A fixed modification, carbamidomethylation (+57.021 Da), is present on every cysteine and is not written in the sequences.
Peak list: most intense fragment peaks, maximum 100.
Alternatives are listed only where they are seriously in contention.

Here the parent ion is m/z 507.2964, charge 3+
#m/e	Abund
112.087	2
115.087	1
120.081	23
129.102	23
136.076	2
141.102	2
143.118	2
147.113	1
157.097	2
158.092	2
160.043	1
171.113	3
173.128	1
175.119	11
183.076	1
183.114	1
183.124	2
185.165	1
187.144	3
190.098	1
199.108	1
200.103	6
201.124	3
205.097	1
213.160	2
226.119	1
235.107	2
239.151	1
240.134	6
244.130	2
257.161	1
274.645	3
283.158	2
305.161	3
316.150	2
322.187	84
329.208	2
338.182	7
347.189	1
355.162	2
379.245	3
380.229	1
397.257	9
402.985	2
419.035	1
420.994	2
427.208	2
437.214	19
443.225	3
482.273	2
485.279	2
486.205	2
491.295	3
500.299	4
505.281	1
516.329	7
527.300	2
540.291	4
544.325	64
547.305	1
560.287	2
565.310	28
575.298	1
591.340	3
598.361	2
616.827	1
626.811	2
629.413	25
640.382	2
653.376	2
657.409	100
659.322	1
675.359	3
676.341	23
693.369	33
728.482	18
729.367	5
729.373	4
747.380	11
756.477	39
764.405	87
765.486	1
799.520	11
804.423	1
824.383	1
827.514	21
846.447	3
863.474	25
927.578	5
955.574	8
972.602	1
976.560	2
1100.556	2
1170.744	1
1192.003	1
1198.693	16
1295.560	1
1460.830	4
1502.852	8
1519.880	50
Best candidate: (+26.02)-RLTFLVAQKDFR (90%)
Modified residues: an acetaldehyde adduct on the N-terminus | Monoisotopic mass: 1518.8671 Da | Explained intensity: 86% | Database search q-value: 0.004 | From protein: Acetyl-CoA carboxylase 1 (ACACA, Q13085) | Residues: 1326-1337 | Organism: Homo sapiens | Precursor neutral mass: 1518.867 Da | Order not fixed by the main ion series: L2-T3
Matched peaks:
  175.12 y1
  322.19 y2
  437.21 y3
  565.31 y4
  283.16 y4²⁺
  693.37 y5
  347.19 y5²⁺
  764.41 y6
  863.47 y7
  976.56 y8
  183.12 b1
  397.26 b3
  544.33 b4
  657.41 b5
  329.21 b5²⁺
  756.48 b6
  827.51 b7
  955.57 b8
  1198.69 b10
  158.09 y1-NH3
  305.16 y2-NH3
  547.31 y4-H2O
  274.65 y4-NH3²⁺
  675.36 y5-H2O
  676.34 y5-NH3
  338.18 y5-H2O²⁺
  747.38 y6-NH3
  846.45 y7-NH3
  379.25 b3-H2O
  380.23 b3-NH3
  527.30 b4-NH3
  640.38 b5-NH3
  591.34 b10-NH3²⁺
  516.33 a4
  629.41 a5
  728.48 a6
  799.52 a7
  927.58 a8
  1519.88 prec
  143.12 internal VA-CO
  171.11 internal VA
  185.17 internal LV-CO
  200.10 internal AQ
  213.16 internal LV
  244.13 internal KD
  257.16 internal QK
  443.23 internal AQKD
  112.09 immonium R-NH3
  120.08 immonium F

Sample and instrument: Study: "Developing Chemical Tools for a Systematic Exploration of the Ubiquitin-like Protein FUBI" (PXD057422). The material is from Homo sapiens. Experimental condition: strain: HEK293T; material: cell lysate pulldown; extract: neutravidin affinity pulldown. enzyme=trypsin. The measurements were made on Orbitrap Exploris 480. The software merged each recognised isotope cluster into one peak at charge 1.